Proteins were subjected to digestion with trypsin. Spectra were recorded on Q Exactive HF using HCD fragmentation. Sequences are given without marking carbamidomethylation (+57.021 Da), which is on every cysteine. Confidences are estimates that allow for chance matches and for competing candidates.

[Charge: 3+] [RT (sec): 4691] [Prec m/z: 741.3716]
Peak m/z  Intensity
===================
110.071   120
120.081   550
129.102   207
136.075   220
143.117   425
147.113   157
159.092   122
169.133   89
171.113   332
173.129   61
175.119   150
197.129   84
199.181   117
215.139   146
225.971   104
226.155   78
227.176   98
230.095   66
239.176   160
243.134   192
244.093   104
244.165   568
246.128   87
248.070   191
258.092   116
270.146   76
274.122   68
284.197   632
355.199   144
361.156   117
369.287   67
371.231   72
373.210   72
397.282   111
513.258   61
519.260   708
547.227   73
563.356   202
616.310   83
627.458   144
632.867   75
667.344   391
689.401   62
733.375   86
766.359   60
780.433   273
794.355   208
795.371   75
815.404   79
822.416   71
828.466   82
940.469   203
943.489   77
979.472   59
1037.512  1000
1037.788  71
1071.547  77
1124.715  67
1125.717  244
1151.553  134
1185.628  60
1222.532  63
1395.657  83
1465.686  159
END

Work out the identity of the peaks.
147.113,y1
244.165,y2
373.210,y3
667.344,y5
780.433,y6
940.469,y7
1037.512,y8
519.260,y8++
1151.553,y9
1465.686,y12
171.113,b2
284.197,b3
397.282,b4
828.466,b8
943.489,b9
1071.547,b10
129.102,y1-H2O
226.155,y2-H2O
355.199,y3-H2O
143.117,a2
369.287,a4
199.181,int. LL-CO
227.176,int. LL
230.095,int. PC-CO
244.093,int. DQ
246.128,int. CI-CO
248.070,int. SC
258.092,int. PC
274.122,int. CI
361.156,int. LSC
794.355,int. PCIFFE
120.081,immonium F

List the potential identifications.
GLLLSCIADQNPCIFFEPK
Reliability: 99%

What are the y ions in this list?
y1, y2, y3, y5, y6, y7, y8, y9 and y12.

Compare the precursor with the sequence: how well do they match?
With a calculated m/z of 741.3710, the error comes to +0.8 ppm.